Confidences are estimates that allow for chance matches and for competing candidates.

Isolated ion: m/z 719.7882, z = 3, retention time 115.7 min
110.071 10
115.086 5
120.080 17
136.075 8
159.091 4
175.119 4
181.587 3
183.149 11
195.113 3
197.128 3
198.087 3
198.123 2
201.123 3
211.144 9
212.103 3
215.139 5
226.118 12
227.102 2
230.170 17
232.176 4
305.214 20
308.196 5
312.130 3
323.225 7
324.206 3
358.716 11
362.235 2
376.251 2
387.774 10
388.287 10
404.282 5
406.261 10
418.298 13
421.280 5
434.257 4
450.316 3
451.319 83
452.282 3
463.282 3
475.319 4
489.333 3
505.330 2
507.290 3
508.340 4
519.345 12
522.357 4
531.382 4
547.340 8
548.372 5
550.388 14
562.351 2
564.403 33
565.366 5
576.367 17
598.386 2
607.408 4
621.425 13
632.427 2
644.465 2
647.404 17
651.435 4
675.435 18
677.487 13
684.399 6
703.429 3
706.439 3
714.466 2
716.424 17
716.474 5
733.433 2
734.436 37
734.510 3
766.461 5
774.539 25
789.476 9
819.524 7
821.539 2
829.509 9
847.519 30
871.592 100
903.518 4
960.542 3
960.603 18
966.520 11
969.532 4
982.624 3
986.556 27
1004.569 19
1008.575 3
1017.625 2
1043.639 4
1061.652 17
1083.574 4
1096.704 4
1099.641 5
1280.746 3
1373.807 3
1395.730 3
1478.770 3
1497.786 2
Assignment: [+304.2071]-TLQSLLTPQPPLLK[+304.2071] 0.99
PTMs: a TMTpro tag on the N-terminus and a TMTpro tag on K14 | Theoretical neutral mass: 2156.3430 Da | Precursor mass error: -0.1 ppm | Backbone bonds with an ion: 12 of 13 | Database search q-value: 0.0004 | Protein match: MKIAA0225 protein (Nup205, Q6ZQG1) | Protein positions: 1594-1607 | Protein's organism: Mus musculus | Precursor neutral mass: 2156.343 Da | Order taken from the database: P8-Q9
Peak assignments: y(1) = 451.319 | y(2) = 564.403 | y(3) = 677.487 | y(4) = 774.539 | y(4) 2+ = 387.774 | y(5) = 871.592 | y(7) = 1096.704 | b(1) = 406.261 | b(2) = 519.345 | b(3) = 647.404 | b(4) = 734.436 | b(5) = 847.519 | b(6) = 960.603 | b(7) = 1061.652 | y(6)-NH3 = 982.624 | b(4)-H2O = 716.424 | b(5)-H2O = 829.509 | b(7)-H2O = 1043.639 | a(4) = 706.439 | a(5) = 819.524 | int. PL-CO = 183.149 | int. PP = 195.113 | int. LT-H2O = 197.128 | int. PQ-CO = 198.123 | int. SL = 201.123 | int. PL = 211.144 | int. LT = 215.139 | int. PQ = 226.118 | int. PPL = 308.196 | int. PPLL = 421.280 | cleaved tag = 305.214

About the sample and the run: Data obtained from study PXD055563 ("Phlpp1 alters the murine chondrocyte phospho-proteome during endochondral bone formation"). The biological material was derived from Mus musculus. Enzyme: trypsin. The experiment used Orbitrap Fusion Lumos as its mass spectrometer.